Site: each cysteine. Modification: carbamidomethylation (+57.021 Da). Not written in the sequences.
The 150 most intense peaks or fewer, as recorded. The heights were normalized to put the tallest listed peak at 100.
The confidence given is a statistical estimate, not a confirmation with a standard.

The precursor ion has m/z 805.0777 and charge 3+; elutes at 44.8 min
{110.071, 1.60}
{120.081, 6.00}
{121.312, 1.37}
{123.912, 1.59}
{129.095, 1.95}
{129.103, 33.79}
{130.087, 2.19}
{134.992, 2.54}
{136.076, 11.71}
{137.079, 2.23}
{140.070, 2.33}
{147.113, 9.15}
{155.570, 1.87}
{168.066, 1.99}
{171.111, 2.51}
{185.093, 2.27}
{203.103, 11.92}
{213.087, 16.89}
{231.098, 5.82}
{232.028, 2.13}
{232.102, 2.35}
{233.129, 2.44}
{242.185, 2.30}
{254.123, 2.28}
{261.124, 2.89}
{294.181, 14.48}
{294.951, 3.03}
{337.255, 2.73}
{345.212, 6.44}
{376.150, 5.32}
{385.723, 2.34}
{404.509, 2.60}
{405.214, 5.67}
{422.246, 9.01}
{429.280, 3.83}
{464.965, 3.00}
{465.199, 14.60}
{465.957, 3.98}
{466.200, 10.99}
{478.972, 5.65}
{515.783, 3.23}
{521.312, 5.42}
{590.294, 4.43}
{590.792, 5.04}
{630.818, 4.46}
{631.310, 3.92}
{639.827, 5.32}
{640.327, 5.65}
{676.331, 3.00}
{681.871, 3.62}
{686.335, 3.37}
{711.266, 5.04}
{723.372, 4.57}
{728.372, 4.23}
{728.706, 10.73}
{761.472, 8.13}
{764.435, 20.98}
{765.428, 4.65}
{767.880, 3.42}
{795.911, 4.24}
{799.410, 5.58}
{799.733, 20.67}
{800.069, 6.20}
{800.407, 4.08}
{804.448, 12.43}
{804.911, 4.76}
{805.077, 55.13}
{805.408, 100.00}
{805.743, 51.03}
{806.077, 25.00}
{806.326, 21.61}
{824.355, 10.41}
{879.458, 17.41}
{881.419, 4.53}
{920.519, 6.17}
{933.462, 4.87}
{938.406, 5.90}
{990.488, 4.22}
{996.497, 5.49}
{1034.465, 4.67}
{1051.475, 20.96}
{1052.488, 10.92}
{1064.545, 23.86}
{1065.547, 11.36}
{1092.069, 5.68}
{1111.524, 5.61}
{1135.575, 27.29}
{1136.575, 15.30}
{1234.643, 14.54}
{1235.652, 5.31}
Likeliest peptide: TENNDHINLKVAGQDGSVVQFK
P(correct): 99%
Close rivals: none
PTMs: none; Formula: C103H165N31O36; Calculated mass: 2412.2034 Da; Mass error: +3.3 ppm; Share of listed intensity explained: 72%; Bonds covered: 15 of 21; Protein: Small ubiquitin-related modifier 2 (SUMO2, P61956); Position in protein: 12-33; Organism: Homo sapiens
Matched peaks: {"805.408": "precursor(3+) isotope", "805.077": "precursor(3+)", "805.743": "precursor(3+) 2nd isotope", "129.103": "y1-18", "1135.575": "y11", "806.077": "precursor(3+) 3rd isotope", "1064.545": "y10", "764.435": "y7", "1051.475": "b9", "879.458": "y8", "213.087": "b2-18", "1136.575": "y11 isotope", "1234.643": "y12", "294.181": "y2", "203.103": "a2", "1065.547": "y10 isotope", "1052.488": "b9 isotope", "824.355": "b7", "147.113": "y1", "422.246": "y3", "920.519": "y17(2+)", "120.081": "immonium F", "938.406": "b8", "231.098": "b2", "1092.069": "y20(2+)", "405.214": "y3-17", "640.327": "b11(2+) isotope", "799.410": "precursor-17(3+)", "996.497": "b19(2+)", "521.312": "y4", "639.827": "b11(2+)", "1235.652": "y12 isotope", "590.792": "b10(2+) isotope", "711.266": "b6", "1034.465": "b9-17", "630.818": "b11-18(2+)", "590.294": "b10(2+)", "990.488": "y9-17", "631.310": "b11-17(2+)", "681.871": "y13(2+)", "767.880": "b14(2+)", "171.111": "VA internal", "232.102": "b2 isotope", "242.185": "LK internal", "130.087": "y1-17", "110.071": "immonium H"}

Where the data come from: The sample is from Homo sapiens. The protein sample was treated with trypsin for digestion. Peptides were fragmented with HCD.